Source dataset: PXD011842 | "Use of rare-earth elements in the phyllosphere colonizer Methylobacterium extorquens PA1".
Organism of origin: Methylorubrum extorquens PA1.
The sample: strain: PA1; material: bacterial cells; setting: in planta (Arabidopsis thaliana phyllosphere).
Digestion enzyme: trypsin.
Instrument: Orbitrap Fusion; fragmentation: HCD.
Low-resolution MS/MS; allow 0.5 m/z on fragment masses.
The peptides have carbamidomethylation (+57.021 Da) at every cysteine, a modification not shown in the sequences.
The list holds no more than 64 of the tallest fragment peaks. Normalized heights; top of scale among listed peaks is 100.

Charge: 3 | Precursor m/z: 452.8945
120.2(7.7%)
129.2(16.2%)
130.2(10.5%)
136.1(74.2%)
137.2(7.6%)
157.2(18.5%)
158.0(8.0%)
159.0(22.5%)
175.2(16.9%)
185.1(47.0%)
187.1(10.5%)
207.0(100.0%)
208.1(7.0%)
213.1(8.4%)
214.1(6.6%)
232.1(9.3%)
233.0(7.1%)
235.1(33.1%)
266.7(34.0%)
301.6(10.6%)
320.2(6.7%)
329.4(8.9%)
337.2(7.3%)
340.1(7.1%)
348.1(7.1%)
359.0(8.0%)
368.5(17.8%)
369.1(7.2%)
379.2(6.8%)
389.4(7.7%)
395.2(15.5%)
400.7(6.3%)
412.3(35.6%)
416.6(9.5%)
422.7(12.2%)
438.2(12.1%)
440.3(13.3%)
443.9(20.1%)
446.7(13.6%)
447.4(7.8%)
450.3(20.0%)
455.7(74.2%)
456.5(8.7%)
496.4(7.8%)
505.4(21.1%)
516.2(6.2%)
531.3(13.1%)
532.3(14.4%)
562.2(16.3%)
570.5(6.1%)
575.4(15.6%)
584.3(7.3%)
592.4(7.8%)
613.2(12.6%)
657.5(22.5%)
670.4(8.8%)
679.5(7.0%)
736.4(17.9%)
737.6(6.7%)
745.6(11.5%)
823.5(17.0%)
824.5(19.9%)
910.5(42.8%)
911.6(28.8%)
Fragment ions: 175.2 -> y1; 232.1 -> y2; 395.2 -> y3; 532.3 -> y4; 266.7 -> y4 2+; 679.5 -> y5; 736.4 -> y6; 823.5 -> y7; 412.3 -> y7 2+; 910.5 -> y8; 455.7 -> y8 2+; 505.4 -> y9 2+; 562.2 -> y10 2+; 235.1 -> b2; 348.1 -> b3; 447.4 -> b4; 157.2 -> y1-H2O; 496.4 -> y9-H2O 2+; 207.0 -> a2; 320.2 -> a3; 120.2 -> Imm-F; 136.1 -> Imm-Y; 911.6 -> y8 iso1
Suggested sequence: AYLVSSGFHYGR
Confidence in the match: very high
Error: -0.4 ppm
Matched intensity: 56%
Cleavages seen: 10 of 11
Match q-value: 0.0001
Precursor neutral mass: 1355.662 Da
Order not fixed by the main ion series: A1-Y2